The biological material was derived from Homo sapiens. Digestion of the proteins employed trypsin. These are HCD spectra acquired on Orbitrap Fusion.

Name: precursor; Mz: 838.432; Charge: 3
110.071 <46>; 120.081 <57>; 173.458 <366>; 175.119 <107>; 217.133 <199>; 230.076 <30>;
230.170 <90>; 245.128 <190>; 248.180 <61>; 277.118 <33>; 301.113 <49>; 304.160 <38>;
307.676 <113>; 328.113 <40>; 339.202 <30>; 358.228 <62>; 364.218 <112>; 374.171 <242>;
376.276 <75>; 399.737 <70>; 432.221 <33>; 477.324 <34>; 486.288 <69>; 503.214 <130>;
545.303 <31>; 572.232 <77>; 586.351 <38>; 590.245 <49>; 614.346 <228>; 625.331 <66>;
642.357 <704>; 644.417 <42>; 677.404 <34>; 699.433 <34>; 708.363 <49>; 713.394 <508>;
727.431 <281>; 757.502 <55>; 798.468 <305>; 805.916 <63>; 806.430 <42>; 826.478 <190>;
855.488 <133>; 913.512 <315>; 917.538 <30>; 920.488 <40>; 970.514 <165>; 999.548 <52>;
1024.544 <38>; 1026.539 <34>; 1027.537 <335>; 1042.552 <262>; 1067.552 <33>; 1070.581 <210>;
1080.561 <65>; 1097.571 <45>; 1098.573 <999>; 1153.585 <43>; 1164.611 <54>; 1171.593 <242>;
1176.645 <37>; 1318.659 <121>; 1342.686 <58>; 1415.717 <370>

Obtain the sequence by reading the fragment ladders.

At charge 3+, a precursor m/z of 838.432 gives a neutral mass of 2512.274 Da.

y ions read from the C-terminal end; the starting point is water plus a proton (19.018):
y1 175.119: +156.101 = R
y2 304.160: +129.041 = E
y3 432.221: +128.061 = Q
y4 545.303: +113.082 = L/I
y5 642.357: +97.054 = P
y6 713.394: +71.037 = A
y7 826.478: +113.084 = L/I
y8 913.512: +87.034 = S
y9 1042.552: +129.040 = E
y10 1171.593: +129.041 = E
y11 1318.659: +147.066 = F
y12 1415.717: +97.058 = P
Last y ion to MH+: 1097.56 = a gap, left open

b series from the N-terminal end, starting value H+ (1.007):
b1 358.228: +357.221 = Q with the terminal +229.16
b2 486.288: +128.060 = Q
b3 614.346: +128.058 = Q
b4 727.431: +113.085 = L/I
b5 798.468: +71.037 = A
b6 855.488: +57.020 = G
b7 970.514: +115.026 = perhaps D
b8 1027.537: +57.023 = G
b9 1098.573: +71.036 = A
b11 1342.686: +244.113 = perhaps F + P, or L/I + M (order unknown)

Together the steps give (tmt)-QQQLAG<115.026>GAPFEESLAPLQER, with each open stretch written as its mass. L stands for leucine or isoleucine, which have the same mass.

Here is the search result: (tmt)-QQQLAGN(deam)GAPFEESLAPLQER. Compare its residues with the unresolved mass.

115.026 = N(deam) (calculated 115.027)
The peptide's calculated mass is 2512.276 Da.

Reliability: 99%
Fragment annotation: imm. F 120.081, y1 175.119, int(PF-CO) 217.133, int(GN(deam)G) 230.076, whole tag 230.170, int(PF) 245.128, int(FE) 277.118, int(AGN(deam)G) 301.113, y2 304.160, int(PLQ) 339.202, b1 358.228, int(PFE) 374.171, y3 432.221, b2 486.288, int(PFEE) 503.214, y4 545.303, a3 586.351, int(PFEES) 590.245, b3 614.346, y5-NH3 625.331, y5 642.357, a4 699.433, y12 2+ 708.363, y6 713.394, b4 727.431, b5 798.468, y7 826.478, b6 855.488, y8 913.512, b7 970.514, a8 999.548, y9-H2O 1024.544, b8 1027.537, y9 1042.552, a9 1070.581, b9-H2O 1080.561, b9 1098.573, y10-H2O 1153.585, y10 1171.593, y11 1318.659, b11 1342.686, y12 1415.717